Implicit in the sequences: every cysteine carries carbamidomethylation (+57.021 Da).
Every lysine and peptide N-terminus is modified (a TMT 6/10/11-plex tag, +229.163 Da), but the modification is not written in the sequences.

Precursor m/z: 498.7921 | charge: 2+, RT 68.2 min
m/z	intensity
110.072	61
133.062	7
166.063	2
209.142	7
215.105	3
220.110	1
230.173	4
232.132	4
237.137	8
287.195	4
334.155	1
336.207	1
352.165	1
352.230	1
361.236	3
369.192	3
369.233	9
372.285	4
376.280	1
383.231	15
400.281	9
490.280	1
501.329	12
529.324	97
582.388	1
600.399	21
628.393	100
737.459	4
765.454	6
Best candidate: GLEVHVN
Probability: 0.99
Lower-ranked matches: none in contention
Mods: only the fixed ones; Elemental formula: C41[13C]4H74N11[15N]O13; Precursor mass error: +9.4 ppm; Bond coverage: 6 of 6; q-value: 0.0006; Source protein: Histidine--tRNA ligase (hisS, B8FQR7); Neutral mass: 995.570 Da; Order not fixed by the main ion series: none
Explained peaks: {"Imm-H": 110.072, "y1": 133.062, "internal VH-28": 209.142, "y2-17": 215.105, "cleaved tag": 230.173, "y2": 232.132, "internal VH": 237.137, "b1": 287.195, "internal VHV": 336.207, "y3-17": 352.165, "y3": 369.192, "a2": 372.285, "b5^2": 383.231, "b2": 400.281, "precursor-17^2": 490.280, "a3": 501.329, "b3": 529.324, "a4": 600.399, "b4": 628.393, "a5": 737.459, "b5": 765.454}

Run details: The biological source of the sample is Desulfitobacterium hafniense DCB-2. Recorded for this sample: strain: DCB-2; material: cells; extract: OFF-Gel peptide fraction; fraction: 05. enzyme=trypsin. Spectra were acquired by HCD fragmentation; the instrument was Orbitrap Fusion Lumos.